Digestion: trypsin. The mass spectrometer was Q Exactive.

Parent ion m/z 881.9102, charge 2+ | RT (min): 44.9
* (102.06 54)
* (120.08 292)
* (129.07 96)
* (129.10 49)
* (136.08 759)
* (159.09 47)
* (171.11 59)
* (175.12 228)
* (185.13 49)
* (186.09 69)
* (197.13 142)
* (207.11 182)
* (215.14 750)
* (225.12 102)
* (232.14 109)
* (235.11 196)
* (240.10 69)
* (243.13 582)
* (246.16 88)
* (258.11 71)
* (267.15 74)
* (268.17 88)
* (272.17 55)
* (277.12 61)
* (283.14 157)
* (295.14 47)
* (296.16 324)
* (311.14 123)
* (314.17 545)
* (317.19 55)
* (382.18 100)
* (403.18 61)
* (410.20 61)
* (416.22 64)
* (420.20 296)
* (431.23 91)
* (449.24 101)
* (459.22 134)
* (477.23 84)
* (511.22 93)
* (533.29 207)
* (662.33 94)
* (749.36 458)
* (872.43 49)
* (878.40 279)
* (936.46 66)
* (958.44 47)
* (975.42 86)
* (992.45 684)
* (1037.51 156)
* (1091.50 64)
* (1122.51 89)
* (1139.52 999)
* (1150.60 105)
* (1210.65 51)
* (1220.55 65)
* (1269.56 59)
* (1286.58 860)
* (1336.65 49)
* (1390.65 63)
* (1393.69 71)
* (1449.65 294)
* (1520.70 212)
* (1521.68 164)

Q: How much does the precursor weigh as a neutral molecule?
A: 1761.806 Da, i.e. (m/z − 1.00728) × 2.

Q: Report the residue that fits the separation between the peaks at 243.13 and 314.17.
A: A difference of 71.04 is observed; it matches alanine (A), residue mass 71.04.

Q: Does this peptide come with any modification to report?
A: Yes: propionamide on C12.

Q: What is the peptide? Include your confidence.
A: EIAYFFNESEIC(pam)AR (confidence 99%)

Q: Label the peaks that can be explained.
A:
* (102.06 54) [a1+]
* (120.08 292) [immonium F]
* (129.07 96) [?]
* (129.10 49) [?]
* (136.08 759) [immonium Y]
* (159.09 47) [?]
* (171.11 59) [?]
* (175.12 228) [y1+]
* (185.13 49) [int(IA)]
* (186.09 69) [?]
* (197.13 142) [?]
* (207.11 182) [int(AY-CO)]
* (215.14 750) [a2+]
* (225.12 102) [b2-H2O+]
* (232.14 109) [?]
* (235.11 196) [int(AY)]
* (240.10 69) [?]
* (243.13 582) [b2+]
* (246.16 88) [y2+]
* (258.11 71) [?]
* (267.15 74) [int(FF-CO)]
* (268.17 88) [?]
* (272.17 55) [?]
* (277.12 61) [?]
* (283.14 157) [int(YF-CO)]
* (295.14 47) [int(FF)]
* (296.16 324) [b3-H2O+]
* (311.14 123) [int(YF)]
* (314.17 545) [b3+]
* (317.19 55) [?]
* (382.18 100) [int(AYF)]
* (403.18 61) [y3-NH3+]
* (410.20 61) [?]
* (416.22 64) [?]
* (420.20 296) [y3+]
* (431.23 91) [?]
* (449.24 101) [a4+]
* (459.22 134) [b4-H2O+]
* (477.23 84) [b4+]
* (511.22 93) [?]
* (533.29 207) [y4+]
* (662.33 94) [y5+]
* (749.36 458) [y6+]
* (872.43 49) [?]
* (878.40 279) [y7+]
* (936.46 66) [?]
* (958.44 47) [?]
* (975.42 86) [y8-NH3+]
* (992.45 684) [y8+]
* (1037.51 156) [?]
* (1091.50 64) [?]
* (1122.51 89) [?]
* (1139.52 999) [y9+]
* (1150.60 105) [?]
* (1210.65 51) [?]
* (1220.55 65) [?]
* (1269.56 59) [y10-NH3+]
* (1286.58 860) [y10+]
* (1336.65 49) [?]
* (1390.65 63) [?]
* (1393.69 71) [?]
* (1449.65 294) [y11+]
* (1520.70 212) [?]
* (1521.68 164) [?]

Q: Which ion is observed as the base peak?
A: m/z 1139.52: y9+, the last 9 residues (FNESEICAR), charge 1+.

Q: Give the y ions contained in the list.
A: y1, y2, y3, y4, y5, y6, y7, y8, y9, y10 and y11.

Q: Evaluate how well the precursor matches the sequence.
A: Error +1.5 ppm vs. calculated m/z 881.9089.